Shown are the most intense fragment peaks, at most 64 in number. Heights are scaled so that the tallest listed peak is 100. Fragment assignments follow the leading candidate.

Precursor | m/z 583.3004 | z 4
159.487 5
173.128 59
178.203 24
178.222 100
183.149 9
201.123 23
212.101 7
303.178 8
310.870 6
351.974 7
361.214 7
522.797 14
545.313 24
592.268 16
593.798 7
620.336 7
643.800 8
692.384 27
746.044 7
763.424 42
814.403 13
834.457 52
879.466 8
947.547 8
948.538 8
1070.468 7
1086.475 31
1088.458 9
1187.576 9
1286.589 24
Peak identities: 173.128 a2, 834.457 y6, 763.424 y5, 692.384 y4, 545.313 y3, 1286.589 b11, 201.123 b2, 522.797 y8 2+, 814.403 b7, 643.800 b11 2+, 303.178 y2, 947.547 y7
Likeliest peptide: TVLEHYALEDDPLAAFK[+114.0429]QR, 0.99
Calculated mass: 2329.1703 Da
Matched intensity: 52%
Bond coverage: 9 of 18
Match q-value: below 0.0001
Order not shown by the fragments: T1-V2, L3-A7, L8-D11, Q18-R19

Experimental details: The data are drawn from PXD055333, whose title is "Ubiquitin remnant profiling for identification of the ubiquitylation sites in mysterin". The specimen is from Homo sapiens. Sample conditions: strain: HEK293T; material: cells; genotype: mysterin ATPase mutant (K2426A/K2775A) overexpression; extract: K-ε-GG ubiquitin remnant peptide enrichment. Enzymatic digestion was performed using trypsin. Acquisition details: instrument Orbitrap Fusion Lumos, fragmentation HCD.